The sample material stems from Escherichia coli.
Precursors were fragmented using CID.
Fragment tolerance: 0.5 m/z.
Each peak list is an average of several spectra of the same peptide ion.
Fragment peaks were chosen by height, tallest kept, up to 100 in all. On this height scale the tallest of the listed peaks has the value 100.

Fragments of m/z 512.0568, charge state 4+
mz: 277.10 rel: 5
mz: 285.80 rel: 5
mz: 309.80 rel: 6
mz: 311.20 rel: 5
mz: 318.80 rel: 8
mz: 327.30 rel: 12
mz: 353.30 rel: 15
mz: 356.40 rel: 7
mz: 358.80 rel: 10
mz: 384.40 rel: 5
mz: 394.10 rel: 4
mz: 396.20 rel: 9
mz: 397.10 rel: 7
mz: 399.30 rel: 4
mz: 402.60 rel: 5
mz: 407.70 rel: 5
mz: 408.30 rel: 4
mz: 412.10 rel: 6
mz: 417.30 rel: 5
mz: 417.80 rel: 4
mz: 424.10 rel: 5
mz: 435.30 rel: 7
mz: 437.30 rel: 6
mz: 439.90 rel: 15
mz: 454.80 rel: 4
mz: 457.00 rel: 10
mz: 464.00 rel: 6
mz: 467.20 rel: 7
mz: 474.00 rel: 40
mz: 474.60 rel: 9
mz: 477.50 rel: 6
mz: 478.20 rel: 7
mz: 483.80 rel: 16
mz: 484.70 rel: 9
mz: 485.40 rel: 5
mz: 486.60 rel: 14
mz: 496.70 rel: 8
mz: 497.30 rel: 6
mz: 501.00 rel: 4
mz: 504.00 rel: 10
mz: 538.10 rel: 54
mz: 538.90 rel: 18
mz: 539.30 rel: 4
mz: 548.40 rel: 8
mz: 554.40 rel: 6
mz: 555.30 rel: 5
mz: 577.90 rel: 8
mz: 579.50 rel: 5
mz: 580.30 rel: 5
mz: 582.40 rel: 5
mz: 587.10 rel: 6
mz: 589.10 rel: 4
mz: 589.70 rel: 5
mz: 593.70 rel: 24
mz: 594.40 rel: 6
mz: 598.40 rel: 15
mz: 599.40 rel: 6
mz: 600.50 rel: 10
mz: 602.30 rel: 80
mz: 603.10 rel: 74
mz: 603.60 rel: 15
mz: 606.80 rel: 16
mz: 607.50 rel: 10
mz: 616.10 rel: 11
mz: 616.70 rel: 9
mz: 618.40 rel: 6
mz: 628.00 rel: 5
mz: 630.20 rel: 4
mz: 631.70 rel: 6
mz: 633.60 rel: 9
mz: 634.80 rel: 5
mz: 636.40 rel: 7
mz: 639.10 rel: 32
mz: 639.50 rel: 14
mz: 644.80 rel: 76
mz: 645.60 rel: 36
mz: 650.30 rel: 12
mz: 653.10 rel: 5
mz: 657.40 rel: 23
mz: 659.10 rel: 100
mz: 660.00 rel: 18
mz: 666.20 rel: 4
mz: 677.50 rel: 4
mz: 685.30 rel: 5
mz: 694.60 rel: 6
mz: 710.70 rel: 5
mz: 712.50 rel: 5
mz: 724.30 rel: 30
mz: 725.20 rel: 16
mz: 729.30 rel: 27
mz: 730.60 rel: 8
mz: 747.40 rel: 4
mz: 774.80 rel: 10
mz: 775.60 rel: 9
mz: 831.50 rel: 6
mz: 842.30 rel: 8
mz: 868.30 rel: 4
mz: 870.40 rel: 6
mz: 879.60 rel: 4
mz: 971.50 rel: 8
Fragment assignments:
659.10  y10²⁺
602.30  y9²⁺
644.80  y15³⁺
538.10  y8²⁺
474.00  y7²⁺
724.30  y11²⁺
729.30  b6
606.80  b10²⁺ or y14³⁺
439.90  y10³⁺
598.40  b5
486.60  b8²⁺
548.40  y4
842.30  b7
971.50  b8
435.30  y3
599.40  b5 13C
497.30  b4
677.50  y5
Proposed sequence: INRLTMLEKLRELFLR
Match confidence: secure, 99%
Modifications: none
Molecular formula: C92H161N27O23S
Bonds covered: 10 of 15
Source protein: Glycine--tRNA ligase beta subunit (glyS, P00961)
Protein positions: 666-681
Protein's organism: Escherichia coli